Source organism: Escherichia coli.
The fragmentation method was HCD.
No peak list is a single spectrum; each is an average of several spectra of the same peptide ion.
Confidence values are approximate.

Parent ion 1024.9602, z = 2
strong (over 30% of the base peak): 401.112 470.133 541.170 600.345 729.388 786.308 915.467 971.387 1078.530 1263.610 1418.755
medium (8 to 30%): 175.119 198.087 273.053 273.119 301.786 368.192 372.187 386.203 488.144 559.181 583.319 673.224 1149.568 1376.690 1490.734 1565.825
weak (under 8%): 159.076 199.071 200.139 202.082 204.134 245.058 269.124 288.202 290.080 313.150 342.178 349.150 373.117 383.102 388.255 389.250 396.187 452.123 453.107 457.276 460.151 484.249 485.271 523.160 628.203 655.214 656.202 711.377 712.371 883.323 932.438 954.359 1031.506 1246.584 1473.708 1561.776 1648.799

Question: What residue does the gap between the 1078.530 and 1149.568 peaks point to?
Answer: The match is alanine (A): gap 71.038, residue mass 71.037.

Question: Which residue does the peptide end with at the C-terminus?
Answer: Arginine [R].

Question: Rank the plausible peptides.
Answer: C[+39.9949]EQSANINAYWEPNTLR (confidence 0.99)

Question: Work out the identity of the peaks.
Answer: 159.076 is internal SA | 175.119 is y(1) | 245.058 is a(2) | 273.053 is b(2) | 273.119 is internal SAN | 288.202 is y(2) | 313.150 is internal PNT | 342.178 is internal NIN | 349.150 is internal NAY | 373.117 is a(3) | 383.102 is b(3)-H2O | 386.203 is internal SANI | 389.250 is y(3) | 401.112 is b(3) | 460.151 is a(4) | 470.133 is b(4)-H2O | 488.144 is b(4) | 541.170 is b(5)-H2O | 559.181 is b(5) | 583.319 is y(5)-NH3 | 600.345 is y(5) | 655.214 is b(6)-H2O | 656.202 is b(6)-NH3 | 673.224 is b(6) | 711.377 is y(6)-H2O | 712.371 is y(6)-H2O isotope | 729.388 is y(6) | 786.308 is b(7) | 883.323 is b(8)-NH3 | 915.467 is y(7) | 954.359 is b(9)-NH3 | 971.387 is b(9) | 1078.530 is y(8) | 1149.568 is y(9) | 1246.584 is y(10)-NH3 | 1263.610 is y(10) | 1376.690 is y(11) | 1473.708 is y(12)-NH3 | 1490.734 is y(12) | 1561.776 is y(13) | 1648.799 is y(14)